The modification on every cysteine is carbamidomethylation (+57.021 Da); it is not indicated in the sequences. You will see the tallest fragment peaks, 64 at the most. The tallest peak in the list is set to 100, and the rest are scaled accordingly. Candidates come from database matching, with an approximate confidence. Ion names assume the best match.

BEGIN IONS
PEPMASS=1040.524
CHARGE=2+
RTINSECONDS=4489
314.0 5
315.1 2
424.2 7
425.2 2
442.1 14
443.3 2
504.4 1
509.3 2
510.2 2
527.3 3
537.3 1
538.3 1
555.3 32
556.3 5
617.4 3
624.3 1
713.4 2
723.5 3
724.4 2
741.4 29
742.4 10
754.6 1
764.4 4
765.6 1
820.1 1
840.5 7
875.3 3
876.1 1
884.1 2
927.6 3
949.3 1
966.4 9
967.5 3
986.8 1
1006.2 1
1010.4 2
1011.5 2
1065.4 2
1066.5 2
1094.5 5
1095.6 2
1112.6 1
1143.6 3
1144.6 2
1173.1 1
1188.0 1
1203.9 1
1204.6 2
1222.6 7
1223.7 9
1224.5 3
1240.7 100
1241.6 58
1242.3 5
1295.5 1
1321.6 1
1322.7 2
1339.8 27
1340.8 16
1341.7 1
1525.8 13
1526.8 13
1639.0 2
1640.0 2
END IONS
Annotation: b3 314.0 | b4-H2O 424.2 | b4 442.1 | b4 13C 443.3 | a5 527.3 | b5-H2O 537.3 | b5 555.3 | b5 13C 556.3 | y5 617.4 | a6 713.4 | b6 741.4 | b6 13C 742.4 | y6 764.4 | y6 13C 765.6 | b7 840.5 | y14^2+ 884.1 | y7 927.6 | y8-H2O 1010.4 | y9 1143.6 | y9 13C 1144.6 | y10-H2O 1222.6 | y10-NH3 1223.7 | y10-NH3 13C 1224.5 | y10 1240.7 | y10 13C 1241.6 | y11-NH3 1322.7 | y11 1339.8 | y11 13C 1340.8 | y12 1525.8 | y12 13C 1526.8
Putative peptide: [Formyl]-VADQLWVPDTYFLNDKK [0.85]
Mods: formylation on the N-terminus | Elemental formula: C97H142N22O29 | Measured neutral mass: 2079.033 Da | Order not fixed by the main ion series: V1-D3, D9-T10, L13-K17

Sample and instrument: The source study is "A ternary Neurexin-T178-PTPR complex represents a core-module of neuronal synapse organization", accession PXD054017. The study's record names Mus musculus and Rattus norvegicus. Recorded for this sample: material: brain membrane fraction; treatment: affinity purification with anti-GBRG2; method: Orbitrap Elite, CID top10. For digestion, trypsin was used. The fragment scans are low resolution (about ±0.5 m/z).